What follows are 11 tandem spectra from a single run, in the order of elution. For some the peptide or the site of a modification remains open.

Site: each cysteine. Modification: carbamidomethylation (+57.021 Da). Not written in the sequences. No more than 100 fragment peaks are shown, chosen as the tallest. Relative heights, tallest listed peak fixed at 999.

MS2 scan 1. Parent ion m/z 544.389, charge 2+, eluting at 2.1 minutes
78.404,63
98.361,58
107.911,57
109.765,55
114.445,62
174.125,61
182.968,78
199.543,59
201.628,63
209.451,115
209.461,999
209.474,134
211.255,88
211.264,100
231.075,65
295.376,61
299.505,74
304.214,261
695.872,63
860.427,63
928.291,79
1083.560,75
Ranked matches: none found

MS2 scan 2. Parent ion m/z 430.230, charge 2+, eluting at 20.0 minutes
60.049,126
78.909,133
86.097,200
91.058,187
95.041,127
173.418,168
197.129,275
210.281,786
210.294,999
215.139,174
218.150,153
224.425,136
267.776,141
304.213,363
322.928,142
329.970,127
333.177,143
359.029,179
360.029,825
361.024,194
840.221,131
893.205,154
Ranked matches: unidentified

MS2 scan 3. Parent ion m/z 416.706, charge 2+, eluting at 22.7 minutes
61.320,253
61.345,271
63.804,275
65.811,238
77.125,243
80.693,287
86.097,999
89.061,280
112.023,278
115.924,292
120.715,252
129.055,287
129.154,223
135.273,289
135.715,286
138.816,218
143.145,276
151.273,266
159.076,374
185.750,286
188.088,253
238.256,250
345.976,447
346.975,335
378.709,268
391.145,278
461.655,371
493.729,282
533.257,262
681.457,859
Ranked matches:
  DIADSSPK 50%
Labelled peaks: [(86.097, "L/I immonium"), (533.257, "y5")]

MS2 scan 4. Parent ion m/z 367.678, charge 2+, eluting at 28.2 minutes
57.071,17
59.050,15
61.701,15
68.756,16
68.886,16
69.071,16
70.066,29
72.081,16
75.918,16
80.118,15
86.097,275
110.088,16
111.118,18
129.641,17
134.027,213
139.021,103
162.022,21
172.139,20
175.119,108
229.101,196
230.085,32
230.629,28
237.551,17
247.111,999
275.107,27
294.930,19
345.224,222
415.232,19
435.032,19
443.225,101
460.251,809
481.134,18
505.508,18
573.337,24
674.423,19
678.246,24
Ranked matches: unassigned

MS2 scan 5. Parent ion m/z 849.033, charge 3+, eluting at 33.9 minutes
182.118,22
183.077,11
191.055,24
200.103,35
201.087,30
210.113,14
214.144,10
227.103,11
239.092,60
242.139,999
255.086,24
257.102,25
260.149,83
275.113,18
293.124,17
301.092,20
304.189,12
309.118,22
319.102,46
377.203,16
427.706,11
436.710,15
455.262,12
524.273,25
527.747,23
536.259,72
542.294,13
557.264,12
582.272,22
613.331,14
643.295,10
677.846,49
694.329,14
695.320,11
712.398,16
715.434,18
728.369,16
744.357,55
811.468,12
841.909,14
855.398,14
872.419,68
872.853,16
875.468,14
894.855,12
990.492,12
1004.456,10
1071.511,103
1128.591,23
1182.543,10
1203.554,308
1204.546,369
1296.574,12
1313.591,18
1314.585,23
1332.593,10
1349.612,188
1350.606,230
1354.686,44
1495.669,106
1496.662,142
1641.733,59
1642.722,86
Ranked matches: no peptide assigned
Some peaks fit a peptide that may have been co-isolated: ELTPESTEVVASPNPK, 2+, precursor 849.43. Ions: y4 455.262, y5 542.294, y6 613.331, y7 712.398, y8 811.468, y11 1128.591, y13 1354.686

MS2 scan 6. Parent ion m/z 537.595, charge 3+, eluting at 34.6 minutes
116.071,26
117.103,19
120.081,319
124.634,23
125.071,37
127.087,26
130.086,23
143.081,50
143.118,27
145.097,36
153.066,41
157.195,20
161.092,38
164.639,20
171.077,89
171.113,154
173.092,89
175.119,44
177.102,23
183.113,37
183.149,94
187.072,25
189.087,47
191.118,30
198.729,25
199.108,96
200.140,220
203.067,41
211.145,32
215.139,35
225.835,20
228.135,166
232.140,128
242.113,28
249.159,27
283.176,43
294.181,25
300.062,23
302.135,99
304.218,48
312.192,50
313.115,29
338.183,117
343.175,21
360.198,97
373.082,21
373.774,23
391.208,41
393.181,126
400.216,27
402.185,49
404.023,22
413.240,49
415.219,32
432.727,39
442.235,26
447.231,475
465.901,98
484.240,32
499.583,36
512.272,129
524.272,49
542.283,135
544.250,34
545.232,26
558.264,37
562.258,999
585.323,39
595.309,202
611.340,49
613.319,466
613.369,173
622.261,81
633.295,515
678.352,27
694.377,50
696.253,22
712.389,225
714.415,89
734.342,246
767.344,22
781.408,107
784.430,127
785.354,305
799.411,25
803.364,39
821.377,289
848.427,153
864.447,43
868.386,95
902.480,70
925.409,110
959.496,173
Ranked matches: unknown

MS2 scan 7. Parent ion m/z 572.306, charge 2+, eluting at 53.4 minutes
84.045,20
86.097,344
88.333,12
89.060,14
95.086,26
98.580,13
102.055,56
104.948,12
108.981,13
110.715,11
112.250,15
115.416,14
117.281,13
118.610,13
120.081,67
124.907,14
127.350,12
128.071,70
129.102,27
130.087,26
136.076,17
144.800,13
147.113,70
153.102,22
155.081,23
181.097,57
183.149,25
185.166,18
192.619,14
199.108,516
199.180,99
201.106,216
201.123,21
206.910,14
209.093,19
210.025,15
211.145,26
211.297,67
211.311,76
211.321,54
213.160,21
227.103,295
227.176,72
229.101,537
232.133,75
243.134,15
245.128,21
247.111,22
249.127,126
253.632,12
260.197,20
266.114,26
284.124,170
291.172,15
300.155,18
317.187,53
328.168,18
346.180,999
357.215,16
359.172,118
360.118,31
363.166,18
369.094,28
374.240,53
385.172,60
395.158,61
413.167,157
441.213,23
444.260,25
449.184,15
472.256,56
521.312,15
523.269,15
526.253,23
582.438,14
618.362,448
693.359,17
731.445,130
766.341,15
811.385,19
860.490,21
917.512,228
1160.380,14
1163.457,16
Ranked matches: unknown

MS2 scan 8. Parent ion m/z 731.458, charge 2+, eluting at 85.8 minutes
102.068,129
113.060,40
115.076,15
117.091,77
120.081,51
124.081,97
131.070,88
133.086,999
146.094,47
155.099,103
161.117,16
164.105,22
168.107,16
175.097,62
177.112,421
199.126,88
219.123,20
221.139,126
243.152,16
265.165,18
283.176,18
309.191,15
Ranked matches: no confident match

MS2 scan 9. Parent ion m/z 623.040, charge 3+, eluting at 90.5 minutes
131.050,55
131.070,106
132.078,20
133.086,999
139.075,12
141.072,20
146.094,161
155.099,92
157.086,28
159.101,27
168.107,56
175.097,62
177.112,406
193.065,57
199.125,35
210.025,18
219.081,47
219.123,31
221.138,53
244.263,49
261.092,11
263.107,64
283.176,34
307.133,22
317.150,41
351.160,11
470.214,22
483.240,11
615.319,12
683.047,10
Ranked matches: unknown

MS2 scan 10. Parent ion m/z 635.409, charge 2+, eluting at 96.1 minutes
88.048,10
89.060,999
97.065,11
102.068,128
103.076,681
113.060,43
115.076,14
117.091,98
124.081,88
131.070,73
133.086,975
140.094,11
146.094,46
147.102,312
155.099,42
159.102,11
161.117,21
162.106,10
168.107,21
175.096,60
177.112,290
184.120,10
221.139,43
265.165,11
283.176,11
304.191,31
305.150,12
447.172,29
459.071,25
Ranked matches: not identified

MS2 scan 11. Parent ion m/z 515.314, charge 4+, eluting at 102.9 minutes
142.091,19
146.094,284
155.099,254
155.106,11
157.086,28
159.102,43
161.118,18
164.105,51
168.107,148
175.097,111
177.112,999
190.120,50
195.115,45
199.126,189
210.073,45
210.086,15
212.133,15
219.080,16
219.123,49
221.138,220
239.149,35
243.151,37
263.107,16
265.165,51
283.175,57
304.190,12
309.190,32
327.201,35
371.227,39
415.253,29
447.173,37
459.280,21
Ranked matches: no reliable match

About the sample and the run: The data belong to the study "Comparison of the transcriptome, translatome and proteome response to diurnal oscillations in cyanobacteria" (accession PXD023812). Origin (species): Synechocystis sp. PCC 6803 substr. GT-I. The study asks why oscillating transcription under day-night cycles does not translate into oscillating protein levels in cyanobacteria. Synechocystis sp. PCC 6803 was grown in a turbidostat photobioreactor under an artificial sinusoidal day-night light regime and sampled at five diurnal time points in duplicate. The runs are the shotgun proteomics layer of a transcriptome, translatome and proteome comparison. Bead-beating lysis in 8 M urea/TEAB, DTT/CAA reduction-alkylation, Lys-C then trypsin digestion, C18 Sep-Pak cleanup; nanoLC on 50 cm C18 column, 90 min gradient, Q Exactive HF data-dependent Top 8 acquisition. Sample conditions: strain: PCC 6803 substrain GT-I; material: cells; medium: BG-11; setting: turbidostat photobioreactor, artificial day-night light regime, 7% CO2. The sample was digested using trypsin. The mass spectrometer used was Q Exactive HF, with HCD as the fragmentation method.